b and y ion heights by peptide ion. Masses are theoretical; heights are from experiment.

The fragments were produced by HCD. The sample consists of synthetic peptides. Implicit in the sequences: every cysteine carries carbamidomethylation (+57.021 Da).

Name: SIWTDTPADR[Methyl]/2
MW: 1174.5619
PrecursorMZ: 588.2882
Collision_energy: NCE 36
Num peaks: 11
189.1346 70 y1
201.1234 17 b2
304.1616 6 y2
375.1987 7 y3
387.2027 5 b3
472.2514 66 y4
488.2504 2 b4
573.2991 95 y5
688.3260 74 y6
789.3737 100 y7
975.4531 54 y8

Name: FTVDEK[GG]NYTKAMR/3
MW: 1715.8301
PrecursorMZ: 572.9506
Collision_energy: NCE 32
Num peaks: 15
175.1190 22 y1
249.1234 18 b2
306.1594 8 y2
377.1966 26 y3
505.2915 16 y4
563.2953 26 y8++
606.3392 23 y5
627.8166 28 y9++
685.3301 100 y10++
706.3463 12 b11++
734.8643 75 y11++
769.4025 23 y6
785.3881 39 y12++
883.4454 43 y7
1125.5834 11 y8

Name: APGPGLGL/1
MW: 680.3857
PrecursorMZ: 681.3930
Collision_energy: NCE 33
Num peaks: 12
169.0972 14 b2
189.1234 6 y2
226.1186 8 b3
302.2074 9 y3
323.1714 6 b4
359.2289 3 y4
380.1928 17 b5
456.2816 100 y5
493.2769 54 b6
513.3031 42 y6
550.2984 14 b7
610.3559 98 y7

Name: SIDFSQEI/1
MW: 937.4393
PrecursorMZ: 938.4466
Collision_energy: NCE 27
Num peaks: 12
132.1019 18 y1
201.1234 21 b2
261.1445 14 y2
316.1503 100 b3
389.2031 25 y3
463.2187 32 b4
476.2351 19 y4
550.2507 24 b5
623.3035 7 y5
678.3093 16 b6
738.3304 5 y6
807.3519 40 b7